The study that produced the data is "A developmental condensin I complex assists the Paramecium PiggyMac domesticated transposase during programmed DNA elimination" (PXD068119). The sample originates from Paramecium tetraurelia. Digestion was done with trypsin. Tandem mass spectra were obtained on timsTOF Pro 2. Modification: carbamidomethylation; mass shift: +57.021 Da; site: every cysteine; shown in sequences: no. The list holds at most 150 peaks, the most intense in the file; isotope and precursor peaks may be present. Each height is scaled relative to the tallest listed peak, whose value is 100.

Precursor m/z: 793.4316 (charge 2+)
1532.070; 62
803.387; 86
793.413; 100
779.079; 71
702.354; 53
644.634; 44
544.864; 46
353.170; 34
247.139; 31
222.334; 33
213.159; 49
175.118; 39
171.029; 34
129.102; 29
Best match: VLLTENLTANDVQR
Probability: 0.90
Other contenders: nothing close
PTMs: none | Formula: C67H116N20O24 | Calculated mass: 1584.8471 Da | Share of listed intensity explained: 32% | Neutral mass: 1584.849 Da
Peak annotations: 803.387: y7 | 702.354: y6 | 213.159: b2 | 175.118: y1